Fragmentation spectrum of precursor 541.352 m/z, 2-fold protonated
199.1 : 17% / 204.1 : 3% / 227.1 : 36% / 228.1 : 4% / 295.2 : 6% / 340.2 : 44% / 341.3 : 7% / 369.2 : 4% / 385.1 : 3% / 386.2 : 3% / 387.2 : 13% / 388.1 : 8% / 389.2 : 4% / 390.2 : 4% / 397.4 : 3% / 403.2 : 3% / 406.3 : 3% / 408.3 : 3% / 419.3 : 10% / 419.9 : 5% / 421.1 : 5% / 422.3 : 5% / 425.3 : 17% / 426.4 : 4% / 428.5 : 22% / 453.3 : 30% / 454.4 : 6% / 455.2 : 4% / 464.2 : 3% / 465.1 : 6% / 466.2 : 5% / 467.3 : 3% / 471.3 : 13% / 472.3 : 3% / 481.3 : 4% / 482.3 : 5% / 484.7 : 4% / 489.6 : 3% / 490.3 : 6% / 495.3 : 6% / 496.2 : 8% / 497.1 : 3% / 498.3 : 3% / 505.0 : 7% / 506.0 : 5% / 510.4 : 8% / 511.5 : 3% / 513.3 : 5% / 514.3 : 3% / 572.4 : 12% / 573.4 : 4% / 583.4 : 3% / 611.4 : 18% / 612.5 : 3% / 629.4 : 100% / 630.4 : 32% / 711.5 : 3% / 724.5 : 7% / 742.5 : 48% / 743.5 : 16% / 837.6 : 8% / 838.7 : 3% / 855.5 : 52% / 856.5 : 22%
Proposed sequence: LLLIGTPGIGK 99%
PTMs: none; Molecular formula: C51H92N12O13; Protein: Retrotransposon hot spot (RHS) protein (TCDM_13608, V5AMQ9); Measured neutral mass: 1080.689 Da; Stretches of unproven order: P7-I9, G10-K11
Peak annotations:
ion	m/z
a2	199.1
y2	204.1
b2	227.1
b3	340.2
y9-18^2+	419.3
a4	425.3
y9^2+	428.5
b4	453.3
b4 M+1	454.4
y5	471.3
y5 M+1	472.3
b5	510.4
b5 M+1	511.5
y6	572.4
y6 M+1	573.4
a6	583.4
b6	611.4
b6 M+1	612.5
y7	629.4
y7 M+1	630.4
y8-18	724.5
y8	742.5
y8 M+1	743.5
y9-18	837.6
y9-18 M+1	838.7
y9	855.5
y9 M+1	856.5

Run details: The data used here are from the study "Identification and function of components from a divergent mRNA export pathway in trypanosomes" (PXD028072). Sample species: Trypanosoma cruzi Dm28c. Recorded for this sample: strain: Dm28c; genotype: wild type. Digest: trypsin. Mass spectrometer used: LTQ Orbitrap XL ETD. MS2 resolution: low (0.5 m/z tolerance).